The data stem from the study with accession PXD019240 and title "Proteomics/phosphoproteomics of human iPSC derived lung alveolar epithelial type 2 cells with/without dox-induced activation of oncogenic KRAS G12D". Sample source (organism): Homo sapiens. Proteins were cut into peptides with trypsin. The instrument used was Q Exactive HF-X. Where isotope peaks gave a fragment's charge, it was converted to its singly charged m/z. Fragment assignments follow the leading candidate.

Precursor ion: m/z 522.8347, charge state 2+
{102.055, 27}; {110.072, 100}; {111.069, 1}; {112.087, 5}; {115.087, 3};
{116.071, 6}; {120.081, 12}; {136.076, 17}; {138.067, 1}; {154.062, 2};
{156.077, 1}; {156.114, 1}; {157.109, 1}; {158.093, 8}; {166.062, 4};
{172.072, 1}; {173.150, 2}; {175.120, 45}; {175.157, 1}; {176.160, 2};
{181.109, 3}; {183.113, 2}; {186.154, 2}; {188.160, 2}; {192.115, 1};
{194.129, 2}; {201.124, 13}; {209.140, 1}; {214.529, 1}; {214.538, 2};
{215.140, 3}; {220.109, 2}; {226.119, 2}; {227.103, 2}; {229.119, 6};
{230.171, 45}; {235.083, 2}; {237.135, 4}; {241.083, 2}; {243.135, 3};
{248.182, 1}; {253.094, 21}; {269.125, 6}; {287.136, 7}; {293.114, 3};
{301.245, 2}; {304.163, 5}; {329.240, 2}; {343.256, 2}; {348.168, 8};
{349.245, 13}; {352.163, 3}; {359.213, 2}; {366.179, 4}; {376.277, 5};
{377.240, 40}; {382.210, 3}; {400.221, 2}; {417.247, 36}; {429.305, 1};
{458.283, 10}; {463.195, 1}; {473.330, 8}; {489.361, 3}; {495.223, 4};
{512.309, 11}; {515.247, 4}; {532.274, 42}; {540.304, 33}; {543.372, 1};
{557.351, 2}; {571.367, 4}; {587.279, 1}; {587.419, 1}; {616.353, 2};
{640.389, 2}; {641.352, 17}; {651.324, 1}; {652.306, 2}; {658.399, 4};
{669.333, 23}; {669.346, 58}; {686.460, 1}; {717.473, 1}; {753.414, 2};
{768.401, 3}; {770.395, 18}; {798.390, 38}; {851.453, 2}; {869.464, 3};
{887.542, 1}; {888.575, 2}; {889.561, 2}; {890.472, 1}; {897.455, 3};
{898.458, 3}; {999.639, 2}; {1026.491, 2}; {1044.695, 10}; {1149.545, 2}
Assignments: y1 (175.120), y6 (686.460), b1 (359.213), b2 (458.283), b3 (571.367), b4 (658.399), y1-18 (157.109), y1-17 (158.093), b4-18 (640.389), a3 (543.372), E immonium (102.055), R-17 immonium (112.087), tag ion (230.171)
Suggested sequence: [+229.1629]-EVLSVIR 80% or [+229.1629]-EVISVLR 10%
Precursor neutral mass: 1043.655 Da